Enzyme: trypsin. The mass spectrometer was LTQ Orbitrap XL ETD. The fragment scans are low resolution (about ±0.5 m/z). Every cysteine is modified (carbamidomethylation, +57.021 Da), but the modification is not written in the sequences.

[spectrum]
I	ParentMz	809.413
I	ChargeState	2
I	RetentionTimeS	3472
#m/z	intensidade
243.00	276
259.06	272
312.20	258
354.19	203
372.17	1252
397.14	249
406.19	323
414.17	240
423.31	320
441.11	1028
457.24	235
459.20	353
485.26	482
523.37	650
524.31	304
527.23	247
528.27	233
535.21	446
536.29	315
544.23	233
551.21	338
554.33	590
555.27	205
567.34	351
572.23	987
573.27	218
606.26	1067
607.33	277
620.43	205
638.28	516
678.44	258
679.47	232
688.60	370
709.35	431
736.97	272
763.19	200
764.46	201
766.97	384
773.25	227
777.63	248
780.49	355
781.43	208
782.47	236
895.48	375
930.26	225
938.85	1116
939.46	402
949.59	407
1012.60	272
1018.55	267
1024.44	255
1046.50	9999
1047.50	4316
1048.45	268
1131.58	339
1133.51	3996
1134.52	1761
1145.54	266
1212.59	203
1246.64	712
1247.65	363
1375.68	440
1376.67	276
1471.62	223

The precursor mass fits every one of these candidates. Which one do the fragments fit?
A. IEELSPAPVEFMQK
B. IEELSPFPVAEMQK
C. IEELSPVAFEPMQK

B, IEELSPFPVAEMQK.

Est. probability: 0.99
Marked peaks: 243.00 -> b2; 354.19 -> b3-H2O; 372.17 -> b3; 406.19 -> y3; 457.24 -> a4; 485.26 -> b4; 535.21 -> y4; 544.23 -> a5; 554.33 -> b5-H2O; 567.34 -> y10²⁺; 572.23 -> b5; 573.27 -> b5+i; 606.26 -> y5; 607.33 -> y5+i; 895.48 -> b8-H2O; 949.59 -> y8; 1012.60 -> b9; 1046.50 -> y9; 1047.50 -> y9+i; 1133.51 -> y10; 1134.52 -> y10+i; 1212.59 -> b11; 1246.64 -> y11; 1247.65 -> y11+i; 1375.68 -> y12; 1376.67 -> y12+i; 1471.62 -> b13